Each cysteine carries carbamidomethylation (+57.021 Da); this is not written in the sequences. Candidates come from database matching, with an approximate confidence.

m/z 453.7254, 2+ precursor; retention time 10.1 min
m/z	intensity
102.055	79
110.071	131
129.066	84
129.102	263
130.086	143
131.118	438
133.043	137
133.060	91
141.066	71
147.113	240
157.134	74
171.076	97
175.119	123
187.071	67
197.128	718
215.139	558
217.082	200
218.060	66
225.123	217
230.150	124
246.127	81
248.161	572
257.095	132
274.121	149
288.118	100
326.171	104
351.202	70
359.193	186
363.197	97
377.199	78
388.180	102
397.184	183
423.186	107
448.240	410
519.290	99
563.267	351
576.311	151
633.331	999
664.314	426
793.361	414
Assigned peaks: y7 633.331, y8 793.361, y8^2 397.184, y6 576.311, b2 274.121, C(cam) immonium 133.043, y1 175.119, y8-H2O^2 388.180, y5 519.290, y3 363.197, a2 246.127
Top hit: ICGGGVTSR (98%)
Calculated mass: 905.4389 Da
Precursor error: -2.9 ppm
Backbone bonds with an ion: 6 of 8
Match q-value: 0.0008
Protein match: A disintegrin and metalloproteinase with thrombospondin motifs 13 (adamts13, A0A1S3NJZ7)
Location: 526-534
Stretches of unproven order: G5-V6, T7-S8

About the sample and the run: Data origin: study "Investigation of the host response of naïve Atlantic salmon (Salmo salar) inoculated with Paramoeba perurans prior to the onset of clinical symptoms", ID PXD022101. Taxon: Salmo salar. Sample details: material: blood serum. Protease for the digest: trypsin. Fragment spectra were generated by HCD and measured on Q Exactive.